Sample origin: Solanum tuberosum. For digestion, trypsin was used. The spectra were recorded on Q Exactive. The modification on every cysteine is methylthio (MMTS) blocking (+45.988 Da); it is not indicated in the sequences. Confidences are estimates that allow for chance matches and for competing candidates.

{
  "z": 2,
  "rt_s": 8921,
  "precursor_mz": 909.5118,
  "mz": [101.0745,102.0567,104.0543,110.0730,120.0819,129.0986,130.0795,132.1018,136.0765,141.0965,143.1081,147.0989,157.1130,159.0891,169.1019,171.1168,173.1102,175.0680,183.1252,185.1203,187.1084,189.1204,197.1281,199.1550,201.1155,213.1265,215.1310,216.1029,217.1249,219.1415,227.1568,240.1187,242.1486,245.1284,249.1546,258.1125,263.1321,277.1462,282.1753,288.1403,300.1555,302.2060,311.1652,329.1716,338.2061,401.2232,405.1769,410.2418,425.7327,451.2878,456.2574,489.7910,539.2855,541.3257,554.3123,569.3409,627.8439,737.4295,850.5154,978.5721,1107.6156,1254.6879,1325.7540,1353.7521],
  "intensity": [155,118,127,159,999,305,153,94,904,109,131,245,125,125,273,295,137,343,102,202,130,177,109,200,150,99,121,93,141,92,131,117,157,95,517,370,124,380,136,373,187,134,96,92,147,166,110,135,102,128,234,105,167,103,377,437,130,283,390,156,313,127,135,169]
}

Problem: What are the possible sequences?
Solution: {"RIGEIPAIQEFVYLGL": "confident, 99%"}

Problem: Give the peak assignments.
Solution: immonium F at 120.08; y1 at 132.10; immonium Y at 136.08; y2 at 189.12; int IGE at 300.16; y3 at 302.21; int QEF at 405.18; int PAIQ at 410.24; b4 at 456.26; b9++ at 489.79; int PAIQE at 539.29; b10++ at 554.31; b5 at 569.34; b11++ at 627.84; b7 at 737.43; b8 at 850.52; b9 at 978.57; b10 at 1107.62; b11 at 1254.69; a12 at 1325.75; b12 at 1353.75

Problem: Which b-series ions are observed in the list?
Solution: b4, b5, b7, b8, b9, b10, b11 and b12.

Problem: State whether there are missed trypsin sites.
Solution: The number of missed sites is 1: after R1.

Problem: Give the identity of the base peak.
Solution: m/z 120.0819 represents immonium F, namely the immonium ion of phenylalanine.

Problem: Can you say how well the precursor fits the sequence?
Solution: Theory gives m/z 909.5116; the error is then +0.2 ppm.